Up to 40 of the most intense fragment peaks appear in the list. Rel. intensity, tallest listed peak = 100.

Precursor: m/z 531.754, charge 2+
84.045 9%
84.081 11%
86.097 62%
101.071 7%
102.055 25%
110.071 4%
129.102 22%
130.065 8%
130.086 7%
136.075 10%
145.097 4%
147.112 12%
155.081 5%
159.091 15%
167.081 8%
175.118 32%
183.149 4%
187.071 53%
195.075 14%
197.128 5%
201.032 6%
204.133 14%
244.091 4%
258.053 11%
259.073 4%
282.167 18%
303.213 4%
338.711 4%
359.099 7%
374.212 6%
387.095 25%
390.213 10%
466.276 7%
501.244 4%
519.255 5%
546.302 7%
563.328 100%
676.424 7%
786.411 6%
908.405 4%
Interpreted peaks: 175.118 (y(1)) | 303.213 (y(2)) | 466.276 (y(3)) | 563.328 (y(4)) | 282.167 (y(4)(2+)) | 338.711 (y(5)(2+)) | 201.032 (b(2)) | 258.053 (b(3)) | 387.095 (b(4)) | 546.302 (y(4)-NH3) | 359.099 (a(4)) | 187.071 (int. GE) | 244.091 (int. GGE) | 84.045 (Imm-E-H2O) | 84.081 (Imm-K-NH3) | 86.097 (Imm-L/I) | 102.055 (Imm-E) | 136.075 (Imm-Y)
Best candidate: C(pyrocam)GGEIPYKR - likely

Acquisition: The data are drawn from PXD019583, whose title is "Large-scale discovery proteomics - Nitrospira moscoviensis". The sample was sourced from Nitrospira moscoviensis. Experimental condition: run type: fraction series; strain: M-1; genome: NZ_CP011801.1; material: cells; medium: NOB mineral salts medium with nitrite; setting: membrane bioreactor, steady state; extract: soluble protein fraction, high pH reversed-phase fractionated; fraction: high pH fraction 3. Digestion was done with trypsin. MS/MS acquired on Q Exactive.